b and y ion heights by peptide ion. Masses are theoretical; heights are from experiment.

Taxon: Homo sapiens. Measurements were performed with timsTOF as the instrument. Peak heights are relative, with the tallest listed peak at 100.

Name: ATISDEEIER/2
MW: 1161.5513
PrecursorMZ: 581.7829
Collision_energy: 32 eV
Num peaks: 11
304.1616 21 y2
373.2082 6 b4
417.2456 11 y3
488.2351 10 b5
546.2882 25 y4
675.3308 42 y5
746.3203 18 b7
790.3577 39 y6
859.4044 1 b8
877.3898 100 y7
990.4738 40 y8

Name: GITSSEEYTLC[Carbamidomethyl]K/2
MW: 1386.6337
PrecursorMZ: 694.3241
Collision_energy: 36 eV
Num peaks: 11
272.1605 40 b3
307.1435 15 y2
420.2275 58 y3
446.2245 56 b5
521.2752 38 y4
684.3385 67 y5
813.3811 28 y6
942.4237 35 y7
1029.4557 100 y8
1116.4878 13 y9
1217.5354 16 y10

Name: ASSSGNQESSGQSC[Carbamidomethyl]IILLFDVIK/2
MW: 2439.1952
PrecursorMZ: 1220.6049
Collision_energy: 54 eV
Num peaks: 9
359.2653 100 y3
474.2922 85 y4
621.3607 69 y5
632.2634 81 b7
734.4447 77 y6
761.3060 98 b8
847.5287 50 y7
935.3701 46 b10
960.6129 99 y8

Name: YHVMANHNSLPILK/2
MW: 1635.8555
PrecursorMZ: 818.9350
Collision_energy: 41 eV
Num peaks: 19
301.1295 100 b2
373.2809 42 y3
400.1979 51 b3
470.3337 52 y4
531.2384 51 b4
583.4178 44 y5
602.2755 27 b5
670.4498 28 y6
716.3185 33 b6
784.4927 38 y7
853.3774 37 b7
921.5516 6 y8
967.4203 25 b8
1035.5946 12 y9
1054.4523 13 b9
1167.5364 34 b10
1237.6721 20 y11
1336.7406 8 y12
1377.6732 41 b12

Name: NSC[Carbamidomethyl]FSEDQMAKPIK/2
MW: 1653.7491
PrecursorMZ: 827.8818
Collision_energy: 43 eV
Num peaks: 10
357.2496 89 y3
362.1129 89 b3
485.3446 88 y4
596.2133 91 b5
687.4222 50 y6
815.4808 43 y7
840.2828 76 b7
930.5077 72 y8
968.3414 100 b8
1293.6508 31 y11

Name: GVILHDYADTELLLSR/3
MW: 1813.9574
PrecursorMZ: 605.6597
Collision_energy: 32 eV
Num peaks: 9
375.2350 100 y3
488.3191 83 y4
601.4032 43 y5
635.3511 54 b6
730.4457 57 y6
798.4145 23 b7
946.5204 54 y8
984.4785 39 b9
1085.5262 29 b10

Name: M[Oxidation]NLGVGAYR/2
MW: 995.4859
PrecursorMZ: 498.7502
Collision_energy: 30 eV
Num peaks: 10
262.0856 50 b2
375.1697 47 b3
432.1911 47 b4
466.2408 53 y4
531.2595 42 b5
565.3093 31 y5
588.2810 48 b6
622.3307 100 y6
735.4148 36 y7
849.4577 51 y8

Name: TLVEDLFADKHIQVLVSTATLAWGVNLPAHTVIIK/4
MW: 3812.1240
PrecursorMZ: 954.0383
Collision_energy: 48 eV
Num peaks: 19
314.2074 100 b3
472.3493 41 y4
558.2770 12 b5
710.4559 33 y6
724.4246 27 y13 2+
755.8986 30 b13 2+
781.4930 24 y7
805.4329 38 b14 2+
818.4294 19 b7
861.9749 38 b15 2+
878.5458 43 y8
991.6299 28 y9
996.5675 26 y19 2+
1005.5490 45 b18 2+
1183.6520 31 b22 2+
1204.7412 38 y11
1216.2072 21 y23 2+
1261.7627 38 y12
1269.6473 12 b11

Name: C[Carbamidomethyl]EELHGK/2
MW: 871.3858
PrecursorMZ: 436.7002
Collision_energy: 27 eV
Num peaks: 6
290.0805 62 b2
341.1932 78 y3
419.1231 100 b3
454.2773 94 y4
583.3198 47 y5
712.3624 44 y6

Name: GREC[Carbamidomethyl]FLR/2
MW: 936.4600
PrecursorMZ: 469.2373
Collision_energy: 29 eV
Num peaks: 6
435.2714 99 y3
503.2031 58 b4
595.3021 70 y4
650.2715 73 b5
724.3447 97 y5
763.3556 100 b6

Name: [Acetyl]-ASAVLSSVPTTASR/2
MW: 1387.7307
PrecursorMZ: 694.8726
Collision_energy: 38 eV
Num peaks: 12
272.1241 47 b3
371.1925 76 b4
434.2358 45 y4
484.2766 84 b5
571.3086 41 b6
632.3362 76 y6
731.4046 39 y7
818.4366 70 y8
905.4687 100 y9
1018.5527 52 y10
1117.6212 38 y11
1188.6583 49 y12

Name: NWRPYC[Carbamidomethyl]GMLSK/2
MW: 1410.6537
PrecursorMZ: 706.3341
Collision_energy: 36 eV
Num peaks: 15
234.1448 74 y2
301.1295 36 b2
347.2289 49 y3
457.2306 84 b3
478.2694 61 y4
535.2908 7 y5
554.2834 47 b4
717.3467 18 b5
858.3848 33 y7
877.3774 8 b6
934.3988 45 b7
955.4376 38 y8
1065.4393 100 b8
1178.5234 14 b9
1265.5554 34 b10